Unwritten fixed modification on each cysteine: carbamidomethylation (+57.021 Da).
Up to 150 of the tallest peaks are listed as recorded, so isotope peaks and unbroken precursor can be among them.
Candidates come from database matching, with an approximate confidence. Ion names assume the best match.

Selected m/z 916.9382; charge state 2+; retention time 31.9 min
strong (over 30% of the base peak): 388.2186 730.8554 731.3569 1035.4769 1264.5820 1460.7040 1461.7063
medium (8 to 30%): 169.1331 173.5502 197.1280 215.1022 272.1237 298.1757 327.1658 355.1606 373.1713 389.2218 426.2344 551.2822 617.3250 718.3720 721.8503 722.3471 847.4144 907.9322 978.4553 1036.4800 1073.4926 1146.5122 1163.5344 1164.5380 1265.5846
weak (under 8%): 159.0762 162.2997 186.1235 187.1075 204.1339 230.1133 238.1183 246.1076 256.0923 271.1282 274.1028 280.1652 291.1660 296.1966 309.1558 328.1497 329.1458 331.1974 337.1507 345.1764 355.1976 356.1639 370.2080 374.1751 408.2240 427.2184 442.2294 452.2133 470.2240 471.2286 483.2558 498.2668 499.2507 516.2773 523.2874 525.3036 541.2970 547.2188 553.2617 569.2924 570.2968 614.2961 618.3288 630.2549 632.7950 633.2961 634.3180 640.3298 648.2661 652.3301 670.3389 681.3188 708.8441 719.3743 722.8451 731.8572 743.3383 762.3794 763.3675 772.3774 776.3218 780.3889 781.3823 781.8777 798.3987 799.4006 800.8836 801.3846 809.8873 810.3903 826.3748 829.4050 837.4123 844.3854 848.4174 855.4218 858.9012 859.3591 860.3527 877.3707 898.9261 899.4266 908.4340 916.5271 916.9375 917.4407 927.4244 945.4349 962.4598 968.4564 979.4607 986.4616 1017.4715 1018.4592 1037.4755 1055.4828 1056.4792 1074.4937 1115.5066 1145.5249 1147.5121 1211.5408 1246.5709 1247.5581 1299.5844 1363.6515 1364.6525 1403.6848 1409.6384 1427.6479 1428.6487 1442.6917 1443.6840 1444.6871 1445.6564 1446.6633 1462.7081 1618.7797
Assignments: nothing assigned
Assignment: no peptide assigned
Observed mass: 1831.862 Da

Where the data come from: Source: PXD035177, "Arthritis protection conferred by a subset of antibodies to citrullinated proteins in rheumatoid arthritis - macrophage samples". Biological source: Mus musculus. The sample: material: macrophage protein extract; treatment: LPS stimulation overnight; dose: 500 ng/ml LPS; extract: immunoprecipitation with biotinylated monoclonal antibody. The proteins underwent trypsin digestion. Spectra were recorded on Orbitrap Fusion Lumos using HCD fragmentation.